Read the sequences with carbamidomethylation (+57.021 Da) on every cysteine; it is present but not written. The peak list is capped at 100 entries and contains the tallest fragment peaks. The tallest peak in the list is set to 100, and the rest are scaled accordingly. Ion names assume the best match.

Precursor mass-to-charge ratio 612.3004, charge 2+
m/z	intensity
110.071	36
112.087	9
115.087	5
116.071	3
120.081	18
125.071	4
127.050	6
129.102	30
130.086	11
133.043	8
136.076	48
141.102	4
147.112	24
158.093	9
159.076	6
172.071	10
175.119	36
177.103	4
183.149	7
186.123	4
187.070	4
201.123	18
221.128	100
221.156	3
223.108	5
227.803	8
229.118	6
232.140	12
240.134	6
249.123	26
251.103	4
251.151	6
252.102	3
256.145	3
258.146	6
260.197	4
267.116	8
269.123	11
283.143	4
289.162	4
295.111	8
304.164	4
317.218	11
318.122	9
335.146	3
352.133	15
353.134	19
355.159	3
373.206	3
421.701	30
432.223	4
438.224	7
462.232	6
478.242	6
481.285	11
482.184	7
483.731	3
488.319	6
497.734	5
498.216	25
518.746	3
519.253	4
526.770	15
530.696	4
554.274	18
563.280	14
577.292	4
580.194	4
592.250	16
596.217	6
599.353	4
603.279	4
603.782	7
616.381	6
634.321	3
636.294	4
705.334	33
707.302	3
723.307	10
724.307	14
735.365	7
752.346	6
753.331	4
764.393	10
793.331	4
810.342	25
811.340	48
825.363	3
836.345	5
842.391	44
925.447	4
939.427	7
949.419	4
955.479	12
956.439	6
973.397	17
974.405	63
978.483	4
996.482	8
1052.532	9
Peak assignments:
- y(1), 175.119
- y(2), 304.164
- y(3), 432.223
- y(4), 592.250
- y(5), 705.334
- y(6), 842.391
- y(6) 2+, 421.701
- y(7), 955.479
- y(7) 2+, 478.242
- y(8), 1052.532
- y(8) 2+, 526.770
- b(2), 172.071
- b(3), 269.123
- y(1)-NH3, 158.093
- y(6)-NH3, 825.363
- precursor-NH3 2+, 603.782
- immonium H, 110.071
- immonium R-NH3, 112.087
- immonium C(cam), 133.043
Plausible peptides:
* GNPLHLCQER [very strong, 99%]
Theoretical neutral mass: 1222.5877 Da
Cleavages seen: 8 of 9
Protein's organism: Mus musculus
Measured neutral mass: 1222.586 Da
Residues whose order the peaks leave open: G1-N2
Likely co-fragmented peptide: TFYSCTTEGR (2+, m/z 611.26): y(2) 232.140, b(2) 249.123, y(4) 462.232, y(5) 563.280, y(6) 723.307, y(7) 810.342

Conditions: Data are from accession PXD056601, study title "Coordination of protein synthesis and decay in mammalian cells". Species of origin: Mus musculus. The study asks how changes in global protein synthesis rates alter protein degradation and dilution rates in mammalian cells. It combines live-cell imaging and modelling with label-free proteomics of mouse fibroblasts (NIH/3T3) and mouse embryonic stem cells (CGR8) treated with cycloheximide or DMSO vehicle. Digestion was done with trypsin. Fragmentation by HCD; spectra measured on Orbitrap Exploris 480.